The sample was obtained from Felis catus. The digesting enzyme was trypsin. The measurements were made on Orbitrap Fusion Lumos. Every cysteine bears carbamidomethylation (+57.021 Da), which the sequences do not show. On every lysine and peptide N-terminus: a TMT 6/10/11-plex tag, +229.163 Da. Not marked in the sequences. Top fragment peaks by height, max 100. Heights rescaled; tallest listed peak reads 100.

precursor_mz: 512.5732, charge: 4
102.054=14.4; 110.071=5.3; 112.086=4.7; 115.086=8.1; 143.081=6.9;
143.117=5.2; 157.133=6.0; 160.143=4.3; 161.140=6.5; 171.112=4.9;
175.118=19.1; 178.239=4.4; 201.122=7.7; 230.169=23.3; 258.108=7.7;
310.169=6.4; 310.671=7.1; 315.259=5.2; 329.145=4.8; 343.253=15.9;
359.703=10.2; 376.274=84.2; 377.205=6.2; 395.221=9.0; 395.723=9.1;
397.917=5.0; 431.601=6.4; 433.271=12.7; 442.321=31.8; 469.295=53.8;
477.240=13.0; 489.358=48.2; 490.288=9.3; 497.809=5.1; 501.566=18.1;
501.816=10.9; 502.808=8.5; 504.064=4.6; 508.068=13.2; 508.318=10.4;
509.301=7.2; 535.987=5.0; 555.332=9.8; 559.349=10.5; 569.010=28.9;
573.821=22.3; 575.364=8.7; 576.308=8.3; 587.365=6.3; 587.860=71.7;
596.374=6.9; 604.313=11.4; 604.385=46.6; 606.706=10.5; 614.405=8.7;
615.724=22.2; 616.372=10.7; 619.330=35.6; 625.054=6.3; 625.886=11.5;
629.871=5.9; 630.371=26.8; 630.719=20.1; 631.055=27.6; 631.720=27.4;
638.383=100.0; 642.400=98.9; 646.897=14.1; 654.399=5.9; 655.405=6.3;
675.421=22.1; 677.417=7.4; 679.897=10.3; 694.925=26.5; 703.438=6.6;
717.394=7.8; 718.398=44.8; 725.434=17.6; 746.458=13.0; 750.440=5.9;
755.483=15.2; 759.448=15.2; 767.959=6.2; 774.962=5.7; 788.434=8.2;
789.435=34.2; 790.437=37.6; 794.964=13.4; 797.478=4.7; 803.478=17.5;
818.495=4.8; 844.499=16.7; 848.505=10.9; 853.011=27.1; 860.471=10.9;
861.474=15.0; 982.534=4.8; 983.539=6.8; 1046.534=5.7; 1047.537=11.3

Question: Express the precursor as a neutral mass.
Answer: 2046.264 Da [(m/z − 1.00728) × 4].

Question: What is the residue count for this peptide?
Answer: Number of residues: 16.

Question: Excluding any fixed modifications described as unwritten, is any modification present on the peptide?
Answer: No, none.

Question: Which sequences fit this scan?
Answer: IVAELTGLRPVRPQIR
Reliability: very strong

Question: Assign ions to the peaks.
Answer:
y1: 175.12
y7(2+): 433.27
y10(2+): 596.37
y10(3+): 397.92
y11(2+): 646.90
y11(3+): 431.60
y12(2+): 703.44
y12(3+): 469.30
y13(2+): 767.96
y14(2+): 803.48
y14(3+): 535.99
y15(2+): 853.01
y15(3+): 569.01
b1: 343.25
b2: 442.32
b4: 642.40
b5: 755.48
b14(3+): 587.37
b15(3+): 625.05
y7-NH3: 848.51
y8-NH3(2+): 502.81
y9-NH3(2+): 559.35
y10-NH3(2+): 587.86
y11-NH3(2+): 638.38
y12-NH3(2+): 694.93
y13-NH3(2+): 759.45
y14-NH3(2+): 794.96
y15-NH3(2+): 844.50
a1: 315.26
a4: 614.41
precursor-H2O(4+): 508.07
precursor-NH3(4+): 508.32
internal VA-CO: 143.12
internal VA: 171.11
imm. E: 102.05
imm. R-NH3: 112.09
cleaved tag: 230.17

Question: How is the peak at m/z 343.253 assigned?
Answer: The m/z 343.253 peak is b1, meaning the first residue (I), charge 1+.

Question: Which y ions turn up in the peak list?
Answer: y1, y7, y10, y11, y12, y13, y14 and y15.